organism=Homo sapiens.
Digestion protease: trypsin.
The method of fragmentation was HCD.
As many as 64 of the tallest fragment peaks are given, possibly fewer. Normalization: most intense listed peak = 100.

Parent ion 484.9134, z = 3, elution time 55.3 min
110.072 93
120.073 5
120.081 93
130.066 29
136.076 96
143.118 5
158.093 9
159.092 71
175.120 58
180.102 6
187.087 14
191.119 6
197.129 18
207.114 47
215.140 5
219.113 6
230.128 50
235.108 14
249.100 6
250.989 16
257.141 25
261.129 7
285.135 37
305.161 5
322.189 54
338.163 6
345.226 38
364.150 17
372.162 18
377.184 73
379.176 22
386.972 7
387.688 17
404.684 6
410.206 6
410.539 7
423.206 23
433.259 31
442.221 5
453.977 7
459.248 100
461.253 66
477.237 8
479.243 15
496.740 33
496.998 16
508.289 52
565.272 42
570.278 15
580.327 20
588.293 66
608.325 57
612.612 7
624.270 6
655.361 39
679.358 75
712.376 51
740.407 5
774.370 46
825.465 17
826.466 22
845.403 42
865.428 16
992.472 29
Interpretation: (-17.03)-QLVHFAWEHFR
ID confidence: 99%
Other contenders: -
Modifications: cyclisation to pyroglutamate on the N-terminus | Formula: C71H93N19O15 | Explained intensity: 72% | Source protein: Opioid growth factor receptor (OGFR, Q9NZT2) | Residues: 269-279 | Order not shown by the fragments: Q1-L2
Peak annotations:
mz,ion
459.25,y3
110.07,Imm-H
120.08,Imm-F
679.36,b6
377.18,y8 3+
159.09,Imm-W
588.29,y4
461.25,b4
175.12,y1
608.33,b5
322.19,y2
230.13,y3 2+
207.11,b2-H2O
774.37,y5
845.40,y6
565.27,y8 2+
285.14,int. HF
496.74,y7 2+
433.26,a4
992.47,y7
257.14,int. HF-CO
423.21,y6 2+
379.18,y5-NH3 2+
580.33,a5
197.13,a2
387.69,y5 2+
865.43,b7
479.24,p-NH3 3+
570.28,y4-H2O
158.09,y1-NH3
410.54,y9 3+ 13C
410.21,y9 3+
219.11,int. FA
191.12,int. FA-CO
305.16,y2-NH3
442.22,y3-NH3
Probably mixed in: AYELM(+15.99)LGFYGIR [z=3] - b2 235.11, y3 345.23, b3 364.15, b4 477.24, y4 508.29, b5 624.27, y5 655.36, y6 712.38, y7 825.47